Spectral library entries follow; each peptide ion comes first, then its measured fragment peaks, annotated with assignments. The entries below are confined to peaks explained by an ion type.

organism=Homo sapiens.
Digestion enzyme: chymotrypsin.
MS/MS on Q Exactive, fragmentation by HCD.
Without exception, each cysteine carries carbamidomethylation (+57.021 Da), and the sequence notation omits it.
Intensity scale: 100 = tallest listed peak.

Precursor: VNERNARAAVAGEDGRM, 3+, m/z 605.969
> 976.452;5 y10
> 965.493;9 b9-NH3
> 905.406;5 y9
> 850.402;9 y16-NH3++
> 834.383;6 y8
> 825.405;6 b16-NH3++
> 793.375;7 y15-NH3++
> 755.870;5 b15++
> 735.306;17 y7
> 727.360;100 b14++
> 718.855;3 b14-NH3++
> 669.847;12 b13++
> 664.270;11 y6
> 602.299;3 y12++
> 600.294;14 prec-NH3+++
> 599.961;7 prec-H2O+++
> 576.817;5 b11++
> 541.297;6 b10++
> 491.917;10 y14+++
> 483.248;7 b9-NH3++
> 478.210;6 y4
> 447.730;7 b8-NH3++
> 420.725;10 b7++
> 363.180;58 y3
> 150.058;6 y1
Probability correct: 99%